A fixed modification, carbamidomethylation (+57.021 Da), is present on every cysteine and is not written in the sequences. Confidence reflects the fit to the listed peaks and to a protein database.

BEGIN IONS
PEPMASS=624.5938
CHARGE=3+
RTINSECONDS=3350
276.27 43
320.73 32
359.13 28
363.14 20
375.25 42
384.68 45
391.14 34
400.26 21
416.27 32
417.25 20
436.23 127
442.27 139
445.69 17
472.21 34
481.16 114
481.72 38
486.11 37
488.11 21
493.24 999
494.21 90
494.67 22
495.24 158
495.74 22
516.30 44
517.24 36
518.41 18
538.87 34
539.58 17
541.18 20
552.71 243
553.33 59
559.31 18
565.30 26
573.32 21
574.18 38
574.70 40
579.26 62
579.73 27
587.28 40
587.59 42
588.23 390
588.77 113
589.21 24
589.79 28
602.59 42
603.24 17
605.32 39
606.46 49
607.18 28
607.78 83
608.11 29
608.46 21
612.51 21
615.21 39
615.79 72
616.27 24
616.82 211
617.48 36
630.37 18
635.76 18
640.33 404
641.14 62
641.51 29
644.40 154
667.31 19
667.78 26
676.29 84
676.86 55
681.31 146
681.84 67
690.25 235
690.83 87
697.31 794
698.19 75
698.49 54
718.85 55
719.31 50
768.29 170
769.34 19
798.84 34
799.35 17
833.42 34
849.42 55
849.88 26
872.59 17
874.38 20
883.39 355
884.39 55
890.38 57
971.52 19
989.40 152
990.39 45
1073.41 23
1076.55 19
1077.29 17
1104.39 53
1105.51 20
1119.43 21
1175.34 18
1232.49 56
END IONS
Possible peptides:
1. YLHGSCDGVDAGFGCTR - confident, 99%
Molecular formula: C77H114N24O27S2 | From protein: ShK domain-containing protein (AB1Y20_021899, A0AB34JGU2) | Position in protein: 485-501 | Organism: Prymnesium parvum | Stretches of unproven order: Y1-D7
Ions assigned:
- y(2), 276.27
- y(3), 436.23
- y(8)++, 442.27
- y(4), 493.24
- y(4) 13C, 494.21
- b(9)++, 495.24
- b(10)++, 552.71
- b(11)++, 588.23
- b(12)-H2O++, 607.78
- b(12)++, 616.82
- y(5), 640.33
- y(5) 13C, 641.14
- b(13)-H2O++, 681.31
- b(13)++ or a(6), 690.25
- y(6), 697.31
- y(6) 13C, 698.19
- b(14)++, 718.85
- y(7), 768.29
- y(7) 13C, 769.34
- b(7), 833.42
- b(16)++, 849.42
- y(8), 883.39
- y(8) 13C, 884.39
- b(8), 890.38
- b(9), 989.40
- b(9) 13C, 990.39
- b(10), 1104.39
- b(10) 13C, 1105.51
- b(12), 1232.49

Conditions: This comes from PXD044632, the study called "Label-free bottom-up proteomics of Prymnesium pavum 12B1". Sample: Prymnesium parvum. Sample conditions: strain: 12B1; material: lyophilized cell pellet; extract: tryptic peptides (urea/SDS lysate). The peptides come from proteins digested with trypsin. MS/MS on Orbitrap Fusion, fragmentation by CID. The fragment scans are low resolution (about ±0.5 m/z).